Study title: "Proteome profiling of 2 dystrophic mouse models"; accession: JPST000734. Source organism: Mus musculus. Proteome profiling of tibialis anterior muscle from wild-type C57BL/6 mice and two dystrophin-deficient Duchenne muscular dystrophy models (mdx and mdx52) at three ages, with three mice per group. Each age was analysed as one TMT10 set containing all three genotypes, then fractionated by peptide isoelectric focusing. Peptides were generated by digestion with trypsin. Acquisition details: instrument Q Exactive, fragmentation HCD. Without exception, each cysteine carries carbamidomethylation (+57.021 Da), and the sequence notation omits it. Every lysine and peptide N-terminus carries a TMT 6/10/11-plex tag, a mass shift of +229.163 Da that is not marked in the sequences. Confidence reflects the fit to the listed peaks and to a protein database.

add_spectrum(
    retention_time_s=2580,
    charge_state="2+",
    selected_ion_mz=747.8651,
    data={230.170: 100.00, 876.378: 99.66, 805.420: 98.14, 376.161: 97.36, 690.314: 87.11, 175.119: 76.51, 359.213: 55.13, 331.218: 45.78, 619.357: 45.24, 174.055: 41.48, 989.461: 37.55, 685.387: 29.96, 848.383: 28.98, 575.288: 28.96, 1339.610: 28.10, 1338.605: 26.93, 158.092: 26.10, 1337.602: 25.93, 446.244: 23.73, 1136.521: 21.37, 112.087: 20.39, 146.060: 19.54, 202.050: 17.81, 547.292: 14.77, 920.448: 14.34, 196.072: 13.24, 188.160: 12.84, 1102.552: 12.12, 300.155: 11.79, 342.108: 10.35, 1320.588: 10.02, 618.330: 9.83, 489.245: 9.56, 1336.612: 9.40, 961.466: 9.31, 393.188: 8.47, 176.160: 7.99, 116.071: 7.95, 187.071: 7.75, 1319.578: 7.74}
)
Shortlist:
  ESEDGELLW[Dioxidation]R: 0.90
Modifications: dioxidation on W9
Chemical formula: C61[13C]4H100N15[15N]O24
Calculated mass: 1493.7201 Da
Intensity explained: 78%
Neutral mass: 1493.716 Da
Residues the ladder does not order: G5-E6
Fragment ions: y1 (175.119); y2 (393.188); y4 (619.357); y6 (805.420); y7 (920.448); y9 (1136.521); b1 (359.213); b2 (446.244); b3 (575.288); b4 (690.314); b6 (876.378); b7 (989.461); b8 (1102.552); y1-NH3 (158.092); y2-NH3 (376.161); y3-NH3 (489.245); a1 (331.218); a3 (547.292); a6 (848.383); a7 (961.466); internal GE (187.071); internal GEL (300.155); imm. R-NH3 (112.087); tag ion (230.170)